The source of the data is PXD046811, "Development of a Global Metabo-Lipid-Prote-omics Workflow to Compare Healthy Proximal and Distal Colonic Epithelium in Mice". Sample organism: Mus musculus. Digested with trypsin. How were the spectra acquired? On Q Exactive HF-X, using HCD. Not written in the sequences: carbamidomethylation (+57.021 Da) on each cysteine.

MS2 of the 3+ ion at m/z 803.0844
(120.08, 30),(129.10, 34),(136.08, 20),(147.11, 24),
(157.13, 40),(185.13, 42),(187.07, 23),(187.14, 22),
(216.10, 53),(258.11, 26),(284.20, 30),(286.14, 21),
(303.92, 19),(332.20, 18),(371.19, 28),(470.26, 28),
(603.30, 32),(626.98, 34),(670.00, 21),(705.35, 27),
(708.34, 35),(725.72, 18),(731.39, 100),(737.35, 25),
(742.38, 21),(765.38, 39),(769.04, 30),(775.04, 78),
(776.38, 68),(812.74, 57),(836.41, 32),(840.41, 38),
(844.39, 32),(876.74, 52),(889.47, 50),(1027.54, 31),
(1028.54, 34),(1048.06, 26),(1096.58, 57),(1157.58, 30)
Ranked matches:
- TNPPAVTFELTGETDGIFKIEK, toss-up
Annotation: 120.08: imm F | 129.10: y1-H2O+ | 147.11: y1+ | 216.10: b2+ | 731.39: y20+++ | 1048.06: y19++ | 1096.58: y20++